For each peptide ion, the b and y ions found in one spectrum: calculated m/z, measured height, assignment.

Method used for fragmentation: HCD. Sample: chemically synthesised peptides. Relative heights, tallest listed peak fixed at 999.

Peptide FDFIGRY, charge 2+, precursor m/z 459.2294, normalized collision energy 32
263.103/400 "b2"
338.182/20 "y2"
395.204/539 "y3"
410.171/40 "b3"
508.288/539 "y4"
655.356/999 "y5"
770.383/649 "y6"

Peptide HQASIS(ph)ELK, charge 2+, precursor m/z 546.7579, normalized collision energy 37
147.113/999 "y1"
260.197/500 "y2"
266.125/639 "b2"
337.162/120 "b3"
424.194/130 "b4"
537.278/50 "b5"

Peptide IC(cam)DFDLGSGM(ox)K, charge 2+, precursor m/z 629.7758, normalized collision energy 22
147.113/50 "y1"
274.122/619 "b2"
294.148/20 "y2"
351.170/60 "y3"
389.149/220 "b3"
438.202/70 "y4"
495.223/310 "y5"
536.217/60 "b4"
573.234/609 "y10++"
608.307/210 "y6"
651.244/140 "b5"
723.334/190 "y7"
764.328/60 "b6"
821.350/20 "b7"
870.403/220 "y8"
908.382/20 "b8"
985.430/999 "y9"
1112.439/10 "b10"
1145.460/260 "y10"